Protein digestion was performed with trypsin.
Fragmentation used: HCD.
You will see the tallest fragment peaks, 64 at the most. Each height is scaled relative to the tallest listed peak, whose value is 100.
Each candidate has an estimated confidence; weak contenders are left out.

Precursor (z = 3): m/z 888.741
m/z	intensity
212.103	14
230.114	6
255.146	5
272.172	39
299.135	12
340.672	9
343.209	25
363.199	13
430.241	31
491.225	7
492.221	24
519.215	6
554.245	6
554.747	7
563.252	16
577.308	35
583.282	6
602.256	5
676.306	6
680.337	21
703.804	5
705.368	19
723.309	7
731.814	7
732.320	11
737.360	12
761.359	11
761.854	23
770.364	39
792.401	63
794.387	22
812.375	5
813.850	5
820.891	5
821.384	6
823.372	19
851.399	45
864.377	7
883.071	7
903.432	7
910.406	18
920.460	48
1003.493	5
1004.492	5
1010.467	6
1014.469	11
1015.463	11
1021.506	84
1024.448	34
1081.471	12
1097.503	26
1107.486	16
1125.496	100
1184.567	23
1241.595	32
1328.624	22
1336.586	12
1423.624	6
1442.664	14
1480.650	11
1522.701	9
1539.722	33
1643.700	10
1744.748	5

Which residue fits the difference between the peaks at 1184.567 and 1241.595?
The gap equals 57.028 and corresponds to glycine (G), which has a residue mass of 57.021.

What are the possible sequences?
DGYRPSFSNTPNSGYTQSQFSAPR
Match probability: 99%

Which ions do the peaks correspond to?
212.103 [internal PN]; 230.114 [internal TQ]; 255.146 [y2-NH3]; 272.172 [y2]; 299.135 [internal PNS]; 343.209 [y3]; 430.241 [y4]; 491.225 [internal QSQF]; 492.221 [b4]; 554.245 [b10-H2O^2+]; 554.747 [b10-H2O^2+ M+1]; 563.252 [b10^2+]; 577.308 [y5]; 676.306 [b6]; 703.804 [b13-NH3^2+]; 705.368 [y6]; 731.814 [b14-H2O^2+]; 732.320 [b14-NH3^2+]; 761.359 [y14-H2O^2+]; 761.854 [y14-NH3^2+]; 770.364 [y14^2+]; 792.401 [y7]; 812.375 [y15-NH3^2+]; 813.850 [b15-NH3^2+]; 820.891 [y15^2+]; 823.372 [b7]; 883.071 [prec-NH3^3+]; 903.432 [y8-NH3]; 910.406 [b8]; 920.460 [y8]; 1003.493 [y9-H2O]; 1004.492 [y9-H2O M+1]; 1021.506 [y9]; 1024.448 [b9]; 1097.503 [a10]; 1107.486 [b10-H2O]; 1125.496 [b10]; 1184.567 [y10]; 1241.595 [y11]; 1328.624 [y12]; 1336.586 [b12]; 1423.624 [b13]; 1442.664 [y13]; 1480.650 [b14]; 1522.701 [y14-NH3]; 1539.722 [y14]; 1643.700 [b15]; 1744.748 [b16]

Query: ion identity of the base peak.
The ion at m/z 1125.496 is b10, corresponding to the first 10 residues (DGYRPSFSNT), charge 1+.